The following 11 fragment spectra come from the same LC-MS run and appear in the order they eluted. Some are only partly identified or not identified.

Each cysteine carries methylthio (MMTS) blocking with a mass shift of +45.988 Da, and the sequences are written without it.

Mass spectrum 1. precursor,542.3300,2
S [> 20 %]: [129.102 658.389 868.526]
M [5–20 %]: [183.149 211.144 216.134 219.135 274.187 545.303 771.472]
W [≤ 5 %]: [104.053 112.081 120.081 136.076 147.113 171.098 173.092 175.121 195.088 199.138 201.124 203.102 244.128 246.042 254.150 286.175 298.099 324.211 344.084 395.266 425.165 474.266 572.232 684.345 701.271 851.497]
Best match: SKPLLAAEVR
Confidence in the match: secure, 99%
Competing matches: -
Intensity explained: 67%; Peptide ends: one end was not made by the enzyme
Assignments: y1 +R at 175.121 | y2 +V at 274.187 | y4 +AE at 474.266 | y5 +A at 545.303 | y6 +L at 658.389 | y7 +L at 771.472 | y8 +P at 868.526 | b2 +SK at 216.134 | y8-NH3 at 851.497 | internal PL-CO at 183.149 | internal PL at 211.144 | internal PLLA at 395.266

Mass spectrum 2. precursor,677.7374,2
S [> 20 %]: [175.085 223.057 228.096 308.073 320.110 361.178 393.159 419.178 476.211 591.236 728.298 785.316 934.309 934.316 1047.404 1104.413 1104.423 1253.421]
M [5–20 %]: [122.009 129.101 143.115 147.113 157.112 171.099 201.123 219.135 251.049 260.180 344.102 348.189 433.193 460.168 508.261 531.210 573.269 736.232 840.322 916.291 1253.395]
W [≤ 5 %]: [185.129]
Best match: TCGLCGHN[+0.9840]DGER
Confidence in the match: secure, 99%
Competing matches: -
Intensity explained: 63%
Assignments: y3 +GER at 361.178 | y4 +D at 476.211 | y5 +N[+0.9840] at 591.236 | y6 +H at 728.298 | y7 +G at 785.316 | y7^2+ at 393.159 | y8 +C at 934.316 | y9 +L at 1047.404 | y10 +G at 1104.423 | y11 +C at 1253.421 | b2 +TC at 251.049 | b3 +G at 308.073 | y8-H2O at 916.291 | a2 at 223.057 | internal CGL at 320.110

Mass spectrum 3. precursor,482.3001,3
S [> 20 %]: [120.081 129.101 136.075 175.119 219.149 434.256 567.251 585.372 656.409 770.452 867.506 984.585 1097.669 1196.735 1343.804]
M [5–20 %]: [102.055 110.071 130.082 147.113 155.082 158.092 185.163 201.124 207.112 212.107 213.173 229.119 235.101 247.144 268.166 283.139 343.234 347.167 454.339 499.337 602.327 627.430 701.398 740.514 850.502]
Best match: VFVLDELKRPVK via the M+2 peak
Confidence in the match: secure, 99%
Competing matches: -
Intensity explained: 50%
Assignments: y1 +K at 147.113 | y3 +PV at 343.234 | y4 +R at 499.337 | y5 +K at 627.430 | y6 +L at 740.514 | y8 +DE at 984.585 | y9 +L at 1097.669 | y10 +V at 1196.735 | y11 +F at 1343.804 | b2 +VF at 247.144 | y1-H2O at 129.101 | a2 at 219.149 | internal LD-CO at 201.124 | internal LD at 229.119 | Imm-E at 102.055 | Imm-F at 120.081

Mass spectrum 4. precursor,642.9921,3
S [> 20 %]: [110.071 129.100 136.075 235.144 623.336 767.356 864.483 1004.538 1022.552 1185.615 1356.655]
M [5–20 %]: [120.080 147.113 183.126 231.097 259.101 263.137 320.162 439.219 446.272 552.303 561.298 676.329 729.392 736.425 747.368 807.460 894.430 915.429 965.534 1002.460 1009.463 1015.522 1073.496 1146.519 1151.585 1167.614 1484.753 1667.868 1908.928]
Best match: EEALKPLHDFAN[+0.9840]DAISR
Confidence in the match: secure, 99%
Competing matches: -
Intensity explained: 23%
Assignments: y4 at 446.272 | y5 +D at 561.298 | y6 +N[+0.9840] at 676.329 | y7 +A at 747.368 | y8 +F at 894.430 | y9 +D at 1009.463 | y10 +H at 1146.519 | y12 +PL at 1356.655 | y13 +K at 1484.753 | b9-H2O at 1015.522 | a2 at 231.097 | Imm-H at 110.071 | Imm-F at 120.080

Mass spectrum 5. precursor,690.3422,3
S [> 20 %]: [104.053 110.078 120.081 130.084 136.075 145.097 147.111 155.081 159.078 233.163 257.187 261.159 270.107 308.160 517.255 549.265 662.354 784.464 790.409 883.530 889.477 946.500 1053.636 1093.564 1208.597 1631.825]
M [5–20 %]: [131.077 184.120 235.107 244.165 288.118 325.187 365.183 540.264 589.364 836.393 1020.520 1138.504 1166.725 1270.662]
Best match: TGMFDVFHDKDLSTDVLK via the M+1 peak
Confidence in the match: uncertain, 45%
Competing matches: -
Assignments: y1 +K at 147.111 | y11 at 1270.662 | y14 +DVF at 1631.825 | b2 +TG at 159.078 | y1-NH3 at 130.084 | Imm-M at 104.053 | Imm-F at 120.081

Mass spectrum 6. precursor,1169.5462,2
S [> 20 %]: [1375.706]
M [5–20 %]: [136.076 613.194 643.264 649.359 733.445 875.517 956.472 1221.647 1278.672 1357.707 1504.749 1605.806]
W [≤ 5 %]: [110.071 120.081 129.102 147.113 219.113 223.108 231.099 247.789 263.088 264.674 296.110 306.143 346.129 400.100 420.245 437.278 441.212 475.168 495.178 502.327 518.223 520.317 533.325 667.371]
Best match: FASYCLTEPGSGSDAASLLTTAK via the M+2 peak
Confidence in the match: secure, 99%
Competing matches: -
Intensity explained: 74%
Assignments: y1 +K at 147.113 | y4 +TTA at 420.245 | y5 +L at 533.325 | y7 +SL at 733.445 | y9 +AA at 875.517 | y13 at 1221.647 | y14 +G at 1278.672 | y15 +P at 1375.706 | y16 +E at 1504.749 | y17 +T at 1605.806 | b2 +FA at 219.113 | b3 +S at 306.143 | y1-H2O at 129.102 | y15-H2O at 1357.707 | internal TE at 231.099 | internal CL at 263.088 | internal SYC at 400.100 | Imm-F at 120.081 | Imm-Y at 136.076

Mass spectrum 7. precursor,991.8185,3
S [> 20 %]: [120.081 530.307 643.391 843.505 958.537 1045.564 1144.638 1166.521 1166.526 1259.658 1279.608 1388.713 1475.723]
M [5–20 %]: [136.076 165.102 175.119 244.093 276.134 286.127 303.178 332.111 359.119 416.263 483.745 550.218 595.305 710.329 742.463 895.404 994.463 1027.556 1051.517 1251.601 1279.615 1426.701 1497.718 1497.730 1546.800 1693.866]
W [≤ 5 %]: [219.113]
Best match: FQYRN[+0.9840]GQVGDIFASEDVSDTVLNIQR via the M+1 peak
Confidence in the match: probable, 90%
Competing matches: -
Intensity explained: 83%
Assignments: y1 +R at 175.119 | y2 +Q at 303.178 | y3 +I at 416.263 | y4 +N at 530.307 | y5 +L at 643.391 | y6 +V at 742.463 | y7 +T at 843.505 | y8 +D at 958.537 | y9 +S at 1045.564 | y10 +V at 1144.638 | y11 +D at 1259.658 | y12 +E at 1388.713 | y13 +S at 1475.723 | y14 +A at 1546.800 | y15 +F at 1693.866 | b2 +FQ at 276.134 | b4 +YR at 595.305 | b5 +N[+0.9840] at 710.329 | b7 +GQ at 895.404 | b8 +V at 994.463 | b10 +GD at 1166.521 | b11 +I at 1279.608 | b12 +F at 1426.701 | b13 +A at 1497.718 | y9-H2O at 1027.556 | internal FA at 219.113 | internal SED at 332.111 | Imm-F at 120.081 | Imm-Y at 136.076

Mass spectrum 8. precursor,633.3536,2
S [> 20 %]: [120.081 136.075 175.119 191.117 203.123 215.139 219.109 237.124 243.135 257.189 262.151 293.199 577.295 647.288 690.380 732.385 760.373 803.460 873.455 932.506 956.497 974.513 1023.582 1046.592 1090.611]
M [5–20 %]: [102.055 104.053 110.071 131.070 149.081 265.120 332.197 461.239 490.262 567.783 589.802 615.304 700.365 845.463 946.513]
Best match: FALELLSIDSR via the M+2 peak
Confidence in the match: secure, 99%
Competing matches: -
Intensity explained: 42%
Assignments: y1 +R at 175.119 | y2 +S at 262.151 | y4 +ID at 490.262 | y5 +S at 577.295 | y6 +L at 690.380 | y7 +L at 803.460 | y8 +E at 932.506 | b3 +FAL at 332.197 | b4 +E at 461.239 | a2 at 191.117 | internal LE-CO at 215.139 | internal LE at 243.135 | Imm-E at 102.055 | Imm-F at 120.081

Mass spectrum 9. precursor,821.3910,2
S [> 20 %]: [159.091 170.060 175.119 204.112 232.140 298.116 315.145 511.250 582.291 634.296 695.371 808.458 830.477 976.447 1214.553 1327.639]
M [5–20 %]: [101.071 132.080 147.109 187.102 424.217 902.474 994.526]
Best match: WQICADAILASNYK
Confidence in the match: favoured, 75%
Competing matches: -
Assignments: y3 +NYK at 424.217 | y4 +S at 511.250 | y5 +A at 582.291 | y6 +L at 695.371 | y7 +I at 808.458 | y9 +DA at 994.526 | y11 +CA at 1214.553 | y12 +I at 1327.639 | b2 +WQ at 315.145 | b2-NH3 at 298.116 | Imm-Q at 101.071 | Imm-W at 159.091

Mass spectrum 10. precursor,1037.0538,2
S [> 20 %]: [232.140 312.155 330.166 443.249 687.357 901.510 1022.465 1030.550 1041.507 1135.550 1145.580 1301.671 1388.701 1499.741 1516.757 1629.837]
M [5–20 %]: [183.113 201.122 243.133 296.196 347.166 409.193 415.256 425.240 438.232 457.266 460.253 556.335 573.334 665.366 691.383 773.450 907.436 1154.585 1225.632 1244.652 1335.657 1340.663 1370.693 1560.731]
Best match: VTELIQSGVDEGASLLLDGR via the M+1 peak
Confidence in the match: secure, 99%
Competing matches: -
Intensity explained: 70%
Assignments: y2 +GR at 232.140 | y3 +D at 347.166 | y4 +L at 460.253 | y5 +L at 573.334 | y7 +SL at 773.450 | y9 +GA at 901.510 | y10 +E at 1030.550 | y11 +D at 1145.580 | y12 +V at 1244.652 | y13 +G at 1301.671 | y14 +S at 1388.701 | y15 +Q at 1516.757 | y16 +I at 1629.837 | b2 +VT at 201.122 | b3 +E at 330.166 | b4 +L at 443.249 | b5 +I at 556.335 | y14-H2O at 1370.693 | b2-H2O at 183.113 | b3-H2O at 312.155 | b4-H2O at 425.240 | a4 at 415.256 | internal EL at 243.133 | internal TELI at 457.266

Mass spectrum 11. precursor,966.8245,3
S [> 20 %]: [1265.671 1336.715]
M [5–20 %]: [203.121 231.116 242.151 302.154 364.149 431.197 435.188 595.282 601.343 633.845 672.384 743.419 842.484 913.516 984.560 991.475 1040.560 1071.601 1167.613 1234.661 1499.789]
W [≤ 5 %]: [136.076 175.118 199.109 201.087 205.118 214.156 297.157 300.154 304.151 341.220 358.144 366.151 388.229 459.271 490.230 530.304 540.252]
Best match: QIVPTCVGFPMEISLYSAAVAAAAANVR via the M+3 peak
Confidence in the match: secure, 99%
Competing matches: -
Intensity explained: 36%
Assignments: y1 +R at 175.118 | y3 +NV at 388.229 | y4 +A at 459.271 | y5 +A at 530.304 | y6 +A at 601.343 | y7 +A at 672.384 | y8 +A at 743.419 | y9 +V at 842.484 | y10 +A at 913.516 | y11 +A at 984.560 | y12 +S at 1071.601 | y13 +Y at 1234.661 | b2 +QI at 242.151 | b3 +V at 341.220 | b9 at 991.475 | a2 at 214.156 | internal PME at 358.144 | Imm-Y at 136.076

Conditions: The sample comes from Acipenser baerii. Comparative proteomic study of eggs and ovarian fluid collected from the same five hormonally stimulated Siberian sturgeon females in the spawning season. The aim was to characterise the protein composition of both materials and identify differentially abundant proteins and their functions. Egg proteins extracted in urea/CHAPS lysis buffer; FASP digestion with TCEP/MMTS and trypsin; Evosep One 88 min gradient on C18 AQ column; Orbitrap Exploris 480 data-dependent acquisition, top 40, HCD NCE 30%. The enzyme used for digestion was trypsin. Instrument of acquisition: Orbitrap Exploris 480.